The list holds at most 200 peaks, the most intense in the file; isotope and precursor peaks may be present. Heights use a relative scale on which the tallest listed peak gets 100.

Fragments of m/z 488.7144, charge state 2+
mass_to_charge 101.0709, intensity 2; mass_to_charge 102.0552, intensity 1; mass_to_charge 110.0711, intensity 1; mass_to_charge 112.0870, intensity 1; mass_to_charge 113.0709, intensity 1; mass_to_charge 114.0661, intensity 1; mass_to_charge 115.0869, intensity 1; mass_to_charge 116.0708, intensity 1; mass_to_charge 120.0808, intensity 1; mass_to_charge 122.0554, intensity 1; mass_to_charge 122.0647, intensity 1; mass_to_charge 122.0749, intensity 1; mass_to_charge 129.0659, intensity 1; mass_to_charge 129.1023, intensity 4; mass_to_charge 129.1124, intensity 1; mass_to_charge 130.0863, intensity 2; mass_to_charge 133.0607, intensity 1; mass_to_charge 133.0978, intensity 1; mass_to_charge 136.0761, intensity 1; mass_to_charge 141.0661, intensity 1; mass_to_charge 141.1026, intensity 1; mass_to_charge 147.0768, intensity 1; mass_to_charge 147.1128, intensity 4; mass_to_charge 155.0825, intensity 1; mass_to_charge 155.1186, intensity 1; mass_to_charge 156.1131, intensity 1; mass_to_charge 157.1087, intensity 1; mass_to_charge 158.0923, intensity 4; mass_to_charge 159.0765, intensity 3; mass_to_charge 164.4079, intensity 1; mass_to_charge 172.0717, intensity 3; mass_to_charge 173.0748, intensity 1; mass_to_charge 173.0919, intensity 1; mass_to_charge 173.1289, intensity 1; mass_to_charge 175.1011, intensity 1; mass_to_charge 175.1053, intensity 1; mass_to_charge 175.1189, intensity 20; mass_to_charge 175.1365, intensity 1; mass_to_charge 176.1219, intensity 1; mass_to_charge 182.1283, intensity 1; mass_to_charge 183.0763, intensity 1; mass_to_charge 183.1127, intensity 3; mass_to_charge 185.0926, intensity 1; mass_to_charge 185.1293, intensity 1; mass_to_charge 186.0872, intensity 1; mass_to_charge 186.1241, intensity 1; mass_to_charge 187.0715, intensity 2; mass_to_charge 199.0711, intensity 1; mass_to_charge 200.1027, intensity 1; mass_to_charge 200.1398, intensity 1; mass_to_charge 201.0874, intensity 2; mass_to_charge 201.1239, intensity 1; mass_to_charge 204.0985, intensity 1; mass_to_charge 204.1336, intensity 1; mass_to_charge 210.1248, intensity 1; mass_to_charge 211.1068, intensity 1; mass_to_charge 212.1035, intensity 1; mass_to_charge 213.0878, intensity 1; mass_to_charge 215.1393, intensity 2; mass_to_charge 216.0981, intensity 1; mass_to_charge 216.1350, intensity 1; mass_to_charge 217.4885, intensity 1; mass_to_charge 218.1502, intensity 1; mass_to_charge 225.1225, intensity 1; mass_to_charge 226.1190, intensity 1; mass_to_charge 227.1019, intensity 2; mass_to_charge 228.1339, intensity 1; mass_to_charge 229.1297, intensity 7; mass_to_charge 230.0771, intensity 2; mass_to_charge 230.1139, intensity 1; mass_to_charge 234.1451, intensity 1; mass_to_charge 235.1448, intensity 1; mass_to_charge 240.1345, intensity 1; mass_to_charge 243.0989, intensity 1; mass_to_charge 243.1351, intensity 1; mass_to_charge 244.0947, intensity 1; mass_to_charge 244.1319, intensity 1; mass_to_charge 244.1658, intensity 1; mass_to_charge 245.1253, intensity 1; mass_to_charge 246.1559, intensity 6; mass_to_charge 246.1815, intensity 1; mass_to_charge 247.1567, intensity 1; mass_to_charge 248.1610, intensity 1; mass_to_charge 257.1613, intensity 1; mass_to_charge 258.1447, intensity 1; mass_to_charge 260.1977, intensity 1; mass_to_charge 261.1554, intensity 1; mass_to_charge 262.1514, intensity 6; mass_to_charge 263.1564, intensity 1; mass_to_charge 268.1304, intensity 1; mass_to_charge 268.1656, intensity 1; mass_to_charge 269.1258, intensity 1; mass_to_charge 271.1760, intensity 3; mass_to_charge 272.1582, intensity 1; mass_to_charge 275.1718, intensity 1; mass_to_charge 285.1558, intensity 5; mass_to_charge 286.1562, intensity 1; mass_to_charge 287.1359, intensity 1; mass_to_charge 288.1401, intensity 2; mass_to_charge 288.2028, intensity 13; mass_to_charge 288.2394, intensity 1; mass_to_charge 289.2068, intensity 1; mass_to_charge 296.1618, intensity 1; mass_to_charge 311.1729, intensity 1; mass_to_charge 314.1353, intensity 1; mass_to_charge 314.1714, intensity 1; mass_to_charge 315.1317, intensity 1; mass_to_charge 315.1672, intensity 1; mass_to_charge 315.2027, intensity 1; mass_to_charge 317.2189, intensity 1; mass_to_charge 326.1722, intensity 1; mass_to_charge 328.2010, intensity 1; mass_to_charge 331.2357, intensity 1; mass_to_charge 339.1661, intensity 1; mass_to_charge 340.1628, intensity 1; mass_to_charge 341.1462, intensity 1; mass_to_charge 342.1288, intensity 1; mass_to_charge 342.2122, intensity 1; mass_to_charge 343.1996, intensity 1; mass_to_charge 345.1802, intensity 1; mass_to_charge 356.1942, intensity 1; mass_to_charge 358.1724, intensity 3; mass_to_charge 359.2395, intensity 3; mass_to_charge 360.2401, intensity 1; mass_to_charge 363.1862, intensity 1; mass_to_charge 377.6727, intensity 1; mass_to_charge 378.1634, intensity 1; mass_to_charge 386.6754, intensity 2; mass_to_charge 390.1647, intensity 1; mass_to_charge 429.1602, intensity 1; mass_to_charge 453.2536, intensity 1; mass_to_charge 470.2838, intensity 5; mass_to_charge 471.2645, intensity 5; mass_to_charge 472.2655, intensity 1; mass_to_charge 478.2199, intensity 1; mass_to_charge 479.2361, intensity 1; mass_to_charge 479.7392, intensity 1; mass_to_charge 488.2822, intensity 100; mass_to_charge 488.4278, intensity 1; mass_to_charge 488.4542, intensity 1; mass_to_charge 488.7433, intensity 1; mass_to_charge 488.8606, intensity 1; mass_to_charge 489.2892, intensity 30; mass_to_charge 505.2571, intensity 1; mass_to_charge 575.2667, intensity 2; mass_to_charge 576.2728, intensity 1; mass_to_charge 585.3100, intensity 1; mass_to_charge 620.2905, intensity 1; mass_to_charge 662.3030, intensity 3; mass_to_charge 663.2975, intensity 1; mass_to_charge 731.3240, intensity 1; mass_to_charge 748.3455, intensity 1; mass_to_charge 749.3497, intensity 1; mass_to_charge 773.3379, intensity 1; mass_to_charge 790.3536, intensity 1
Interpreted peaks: 147.1128 y1 +K, 234.1451 y2 +S, 363.1862 y3 +E, 478.2199 y4 +D, 575.2667 y5 +P, 288.1401 y5²⁺, 662.3030 y6 +S, 790.3536 y7 +Q, 187.0715 b2 +DA, 315.1317 b3 +Q, 129.1023 y1-H2O, 130.0863 y1-NH3, 216.1350 y2-H2O, 345.1802 y3-H2O, 773.3379 y7-NH3, 386.6754 y7-H2O²⁺, 159.0765 a2, 287.1359 a3, 101.0709 immonium Q, 102.0552 immonium E, 576.2728 y5 13C
Top candidate: DAQSPDESK (confidence 0.90)
Modifications: none; Monoisotopic mass: 975.4145 Da; Precursor error: -0.3 ppm; Share of listed intensity explained: 10%; Cleavages seen: 7 of 8; Neutral mass: 975.414 Da

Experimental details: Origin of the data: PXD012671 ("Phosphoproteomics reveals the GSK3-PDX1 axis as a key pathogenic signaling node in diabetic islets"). Species listed for the study: Homo sapiens and Mus musculus. Experimental condition: material: pancreatic islets. Proteins were cut into peptides with trypsin. Run on Q Exactive, fragmented with HCD.